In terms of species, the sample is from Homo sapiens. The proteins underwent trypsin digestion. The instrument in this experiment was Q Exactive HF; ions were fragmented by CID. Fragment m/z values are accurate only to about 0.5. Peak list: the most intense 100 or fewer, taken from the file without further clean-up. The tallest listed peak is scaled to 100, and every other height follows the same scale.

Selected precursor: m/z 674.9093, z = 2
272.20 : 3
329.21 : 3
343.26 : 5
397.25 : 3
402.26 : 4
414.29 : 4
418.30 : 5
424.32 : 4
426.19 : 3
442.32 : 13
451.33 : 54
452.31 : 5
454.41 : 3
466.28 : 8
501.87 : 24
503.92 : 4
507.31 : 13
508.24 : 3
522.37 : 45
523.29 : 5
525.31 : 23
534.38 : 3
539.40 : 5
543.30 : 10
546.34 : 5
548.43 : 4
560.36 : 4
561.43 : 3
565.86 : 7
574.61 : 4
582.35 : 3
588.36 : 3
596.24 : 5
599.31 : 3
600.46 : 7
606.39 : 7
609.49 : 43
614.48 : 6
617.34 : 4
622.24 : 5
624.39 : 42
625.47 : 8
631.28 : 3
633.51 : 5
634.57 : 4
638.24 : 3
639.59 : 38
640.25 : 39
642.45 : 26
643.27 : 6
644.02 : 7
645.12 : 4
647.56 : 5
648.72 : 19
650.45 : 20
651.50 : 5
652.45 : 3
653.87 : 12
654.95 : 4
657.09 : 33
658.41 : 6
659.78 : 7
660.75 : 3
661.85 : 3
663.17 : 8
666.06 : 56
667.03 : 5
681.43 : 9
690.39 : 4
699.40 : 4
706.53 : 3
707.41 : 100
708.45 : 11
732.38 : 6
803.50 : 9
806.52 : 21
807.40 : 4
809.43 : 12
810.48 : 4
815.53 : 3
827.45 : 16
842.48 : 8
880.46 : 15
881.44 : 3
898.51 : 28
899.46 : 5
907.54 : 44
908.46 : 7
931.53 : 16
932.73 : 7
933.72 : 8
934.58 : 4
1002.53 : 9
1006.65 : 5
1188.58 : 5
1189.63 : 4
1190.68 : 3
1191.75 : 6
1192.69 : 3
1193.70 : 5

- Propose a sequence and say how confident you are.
  TGLAVTVGQAK[+304.2071], 99%

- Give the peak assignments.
  451.33 y1, 522.37 y2, 650.45 y3, 707.41 y4, 806.52 y5, 907.54 y6, 1006.65 y7, 272.20 b3, 343.26 b4, 442.32 b5, 543.30 b6, 642.45 b7, 699.40 b8, 827.45 b9, 898.51 b10, 690.39 y4-17, 424.32 b5-18, 525.31 b6-18, 681.43 b8-18, 809.43 b9-18, 880.46 b10-18, 624.39 y10^2 or b7-18, 666.06 p-18^2, 452.31 y1 M+1, 523.29 y2 M+1, 643.27 b7 M+1, 651.50 y3 M+1, 708.45 y4 M+1, 807.40 y5 M+1, 899.46 b10 M+1, 908.46 y6 M+1

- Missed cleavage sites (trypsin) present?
  None.